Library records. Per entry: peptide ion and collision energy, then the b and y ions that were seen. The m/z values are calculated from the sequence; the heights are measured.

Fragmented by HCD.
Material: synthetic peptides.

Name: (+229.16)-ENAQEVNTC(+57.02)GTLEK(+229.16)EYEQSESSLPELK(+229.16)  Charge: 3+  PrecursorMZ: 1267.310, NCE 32
359.2128|13 "b1"
376.2757|40 "y1"
473.2557|9 "b2"
489.3598|25 "y2"
544.2928|9 "b3"
672.3514|15 "b4"
715.4551|100 "y4"
801.3940|31 "b5"
828.5392|10 "y5"
900.4624|23 "b6"
915.5712|9 "y6"
1002.6033|15 "y7"
1014.5054|10 "b7"
1017.0223|19 "b14^2+"
1063.0751|8 "y14^2+"
1081.5436|14 "b15^2+"
1115.5530|5 "b8"
1127.5964|5 "y15^2+"
1131.6459|6 "y8"
1163.0753|9 "b16^2+"
1218.6779|10 "y9"
1227.5966|11 "b17^2+"
1291.6259|11 "b18^2+"
1346.7365|5 "y10"
1443.1792|7 "b21^2+"
1450.7336|10 "y21^2+"
1475.7791|6 "y11"
1500.2678|7 "y22^2+"
1543.2372|10 "b23^2+"

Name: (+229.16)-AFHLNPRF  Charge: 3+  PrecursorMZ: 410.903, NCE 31
166.0863|7 "y1"
293.1710|30 "b3^2+"
301.2073|27 "b1"
322.1874|3 "y2"
349.7130|4 "b4^2+"
392.2166|4 "y6^2+"
406.7345|10 "b5^2+"
419.2401|40 "y3"
448.2757|100 "b2"
533.2831|51 "y4"
585.3347|39 "b3"
646.3671|42 "y5"
698.4187|2 "b4"
783.4260|2 "y6"

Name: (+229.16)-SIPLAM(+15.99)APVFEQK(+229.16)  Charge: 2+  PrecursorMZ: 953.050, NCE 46
317.2022|100 "b1"
376.2757|19 "y1"
430.2863|41 "b2"
504.3343|13 "y2"
527.3391|4 "b3"
633.3769|7 "y3"
640.4232|10 "b4"
711.4603|10 "b5"
780.4453|8 "y4"
879.5137|1 "y5"
976.5665|9 "y6"
1047.6036|2 "y7"

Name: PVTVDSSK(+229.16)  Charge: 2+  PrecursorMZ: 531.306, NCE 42
197.1284|69 "b2"
298.1761|42 "b3"
376.2757|47 "y1"
463.3078|40 "y2"
550.3398|98 "y3"
665.3668|100 "y4"
764.4351|41 "y5"
865.4828|60 "y6"
964.5513|9 "y7"

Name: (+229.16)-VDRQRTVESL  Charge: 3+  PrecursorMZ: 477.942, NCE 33
132.1019|60 "y1"
219.1339|60 "y2"
300.6870|20 "b3^2+"
444.2656|60 "b2"
494.7803|100 "y8^2+"
607.3462|20 "b8^2+"

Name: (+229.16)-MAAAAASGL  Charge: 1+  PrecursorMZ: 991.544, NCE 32
276.1554|3 "y3"
361.2107|31 "b1"
432.2478|52 "b2"
503.2849|72 "b3"
574.3220|91 "b4"
645.3591|100 "b5"
716.3962|73 "b6"
803.4283|31 "b7"
860.4498|14 "b8"

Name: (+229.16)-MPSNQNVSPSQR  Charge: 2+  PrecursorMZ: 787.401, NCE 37
175.1190|7 "y1"
303.1775|1 "y2"
361.2107|7 "b1"
390.2096|1 "y3"
458.2635|1 "b2"
545.2955|1 "b3"
574.2944|2 "y5"
607.2996|1 "y11^2+"
659.3384|1 "b4"
673.3628|1 "y6"
787.3970|100 "b5"
901.4399|2 "b6"
915.4643|1 "y8"
1000.5084|1 "b7"
1029.5072|1 "y9"
1087.5404|2 "b8"
1116.5392|1 "y10"
1213.5920|11 "y11"

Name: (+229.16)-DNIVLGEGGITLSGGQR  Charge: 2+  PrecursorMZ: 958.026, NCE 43
175.1190|26 "y1"
303.1775|2 "y2"
345.1971|59 "b1"
360.1990|4 "y3"
417.2205|10 "y4"
459.2401|100 "b2"
504.2525|7 "y5"
572.3242|63 "b3"
617.3365|7 "y6"
671.3926|41 "b4"
718.3842|5 "y7"
784.4766|13 "b5"
831.4683|1 "y8"
841.4981|8 "b6"
888.4897|4 "y9"
945.5112|18 "y10"
970.5406|4 "b7"
1027.5621|4 "b8"
1074.5538|3 "y11"
1084.5836|8 "b9"
1131.5753|15 "y12"
1197.6677|1 "b10"
1244.6593|14 "y13"
1343.7278|9 "y14"
1456.8118|1 "y15"
1570.8547|5 "y16"
1740.9330|1 "b16"